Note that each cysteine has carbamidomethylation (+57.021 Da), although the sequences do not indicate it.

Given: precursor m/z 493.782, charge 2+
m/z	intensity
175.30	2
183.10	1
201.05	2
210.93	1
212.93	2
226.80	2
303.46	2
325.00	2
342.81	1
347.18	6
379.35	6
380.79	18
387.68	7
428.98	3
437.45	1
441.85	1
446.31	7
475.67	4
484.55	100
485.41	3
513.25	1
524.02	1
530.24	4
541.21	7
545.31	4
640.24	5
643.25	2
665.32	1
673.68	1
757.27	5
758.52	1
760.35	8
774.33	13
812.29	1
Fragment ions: 347.18 y3, 446.31 y4, 545.31 y5, 774.33 y7, 387.68 y7++, 212.93 b2, 541.21 b5, 640.24 b6, 757.27 y7-NH3, 484.55 prec-H2O++
What it could be:
  LVTQVVGDR [very strong]
Calculated monoisotopic mass: 985.5556 Da; Explained intensity: 69%; Backbone bonds with an ion: 4 of 8; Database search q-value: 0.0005; Protein: Pyruvate-ferredoxin/flavodoxin oxidoreductase (C8U37_108128, A0A2T5IL92); Species: Trichococcus patagoniensis; Observed mass: 985.549 Da; Order not shown by the fragments: L1-V2, T3-Q4, G7-R9

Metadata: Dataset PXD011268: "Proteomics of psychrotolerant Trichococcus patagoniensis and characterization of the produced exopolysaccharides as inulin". Species of origin: Trichococcus patagoniensis. The sample: strain: DSM 18806T; material: cells; treatment: growth at 30 °C; extract: French press lysate, in-gel tryptic digest; fraction: gel slice d. Proteolytic enzyme: trypsin. Instrument used: LTQ Orbitrap. Fragmentation used: CID. Low-resolution MS/MS; allow 0.5 m/z on fragment masses.